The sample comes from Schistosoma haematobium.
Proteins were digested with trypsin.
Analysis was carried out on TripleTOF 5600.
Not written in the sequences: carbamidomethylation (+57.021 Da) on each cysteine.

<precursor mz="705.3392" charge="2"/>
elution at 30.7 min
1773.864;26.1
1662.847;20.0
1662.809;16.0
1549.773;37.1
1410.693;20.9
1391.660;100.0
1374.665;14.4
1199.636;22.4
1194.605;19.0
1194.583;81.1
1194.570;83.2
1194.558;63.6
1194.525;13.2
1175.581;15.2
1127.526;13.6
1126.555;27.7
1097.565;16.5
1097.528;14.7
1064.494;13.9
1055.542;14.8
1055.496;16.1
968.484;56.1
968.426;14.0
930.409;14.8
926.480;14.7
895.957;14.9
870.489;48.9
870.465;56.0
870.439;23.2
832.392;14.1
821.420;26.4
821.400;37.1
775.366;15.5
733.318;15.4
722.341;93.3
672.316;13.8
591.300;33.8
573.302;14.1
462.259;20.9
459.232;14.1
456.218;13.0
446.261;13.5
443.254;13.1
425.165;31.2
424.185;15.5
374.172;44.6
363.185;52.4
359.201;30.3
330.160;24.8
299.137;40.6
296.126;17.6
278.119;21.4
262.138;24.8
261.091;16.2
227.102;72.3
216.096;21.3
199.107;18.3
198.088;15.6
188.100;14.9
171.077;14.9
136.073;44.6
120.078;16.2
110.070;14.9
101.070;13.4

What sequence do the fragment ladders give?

Neutral mass 1408.664 Da (precursor m/z 705.3392, 2+).

Reading the y ions from the C-terminus, with water plus a proton (19.018) as the start:
y2 262.138: +243.120 = a gap that could be D + K, or G + W, or R + S
y3 363.185: +101.047 = T
y4 462.259: +99.074 = V
y5 591.300: +129.041 = E
y6 722.341: +131.041 = M
y7 821.400: +99.059 = V
y8 968.484: +147.084 = F
y9 1097.528: +129.044 = E
y10 1194.570: +97.042 = P
Beyond the last y ion, up to the whole peptide (MH+): 215.10 = a gap that could be N + T, or Q + S

Combined: <215.10>PEFVMEVT<243.120>. These steps give only the mass of each gap.

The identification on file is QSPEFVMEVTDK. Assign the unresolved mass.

215.10 = QS (calculated 215.091)
243.120 = DK (calculated 243.122)
Peptide mass: 1408.654 Da (calculated).

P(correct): 99%
Peak identities: a1 at 101.070 | Imm-F at 120.078 | a2 at 188.100 | b2-H2O at 198.088 | b2 at 216.096 | y2 at 262.138 | b3-NH3 at 296.126 | y3 at 363.185 | internal PEF at 374.172 | b4-H2O at 424.185 | b4-NH3 at 425.165 | y4 at 462.259 | y5 at 591.300 | y6 at 722.341 | internal PEFVME at 733.318 | y7 at 821.400 | b8-H2O at 930.409 | y8 at 968.484 | y9 at 1097.528 | y10 at 1194.570